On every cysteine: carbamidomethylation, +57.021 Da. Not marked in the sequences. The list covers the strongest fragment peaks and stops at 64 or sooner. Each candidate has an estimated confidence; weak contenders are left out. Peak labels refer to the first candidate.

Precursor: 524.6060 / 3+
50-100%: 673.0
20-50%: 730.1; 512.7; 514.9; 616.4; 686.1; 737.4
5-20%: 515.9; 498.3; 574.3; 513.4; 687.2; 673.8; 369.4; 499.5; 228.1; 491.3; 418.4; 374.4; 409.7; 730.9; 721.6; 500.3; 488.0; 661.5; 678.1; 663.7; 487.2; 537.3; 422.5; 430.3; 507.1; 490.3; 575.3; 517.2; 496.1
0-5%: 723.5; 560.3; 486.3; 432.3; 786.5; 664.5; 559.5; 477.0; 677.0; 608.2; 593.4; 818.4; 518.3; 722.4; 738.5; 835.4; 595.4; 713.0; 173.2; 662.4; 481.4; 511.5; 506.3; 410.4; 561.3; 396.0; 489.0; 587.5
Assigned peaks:
mz,ion
430.3,y4
517.2,y5
574.3,y6
737.4,y7
369.4,y7^2
490.3,y9^2
616.4,y11^2
673.0,y12^2
730.1,y13^2
228.1,b2
593.4,b5
835.4,b7
418.4,b7^2
409.7,b7-NH3^2 or b7-H2O^2
738.5,y7 iso1
Best candidate: LNLDHLEYGSPVSK, 99%
Mods: none; Molecular formula: C70H110N18O23; Matched intensity: 42%; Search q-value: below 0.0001; Stretches of unproven order: D4-H5, L6-E7, P11-K14

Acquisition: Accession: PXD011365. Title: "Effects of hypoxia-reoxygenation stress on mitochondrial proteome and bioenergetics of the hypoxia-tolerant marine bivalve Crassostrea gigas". The sample analysed here came from Magallana gigas. Sample conditions: material: gill mitochondria; extract: phosphoprotein-enriched mitochondrial proteins. Digested with trypsin. The fragment scans are low resolution (about ±0.5 m/z).